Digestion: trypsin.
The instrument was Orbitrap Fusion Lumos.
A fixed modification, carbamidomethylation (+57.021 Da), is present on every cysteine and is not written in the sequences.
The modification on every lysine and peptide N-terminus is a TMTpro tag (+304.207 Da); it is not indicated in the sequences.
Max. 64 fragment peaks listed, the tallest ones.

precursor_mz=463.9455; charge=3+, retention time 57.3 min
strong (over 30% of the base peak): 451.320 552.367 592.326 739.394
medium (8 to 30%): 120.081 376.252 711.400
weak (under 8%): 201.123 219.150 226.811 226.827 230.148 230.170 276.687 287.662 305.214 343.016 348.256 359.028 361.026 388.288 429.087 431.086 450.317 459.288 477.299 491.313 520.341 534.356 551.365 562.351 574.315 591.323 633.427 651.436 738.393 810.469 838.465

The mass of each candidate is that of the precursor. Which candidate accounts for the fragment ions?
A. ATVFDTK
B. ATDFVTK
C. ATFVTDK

Pick B, ATDFVTK.

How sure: 99%
Interpreted peaks: immonium F at 120.081, internal VT at 201.123, y2++ at 276.687, whole tag at 305.214, a1+ at 348.256, b1+ at 376.252, y1+ at 451.320, b2-H2O+ at 459.288, b2+ at 477.299, y2-H2O+ at 534.356, y2+ at 552.367, b3-H2O+ at 574.315, b3+ at 592.326, y3-H2O+ at 633.427, y3+ at 651.436, a4+ at 711.400, b4+ at 739.394, a5+ at 810.469, b5+ at 838.465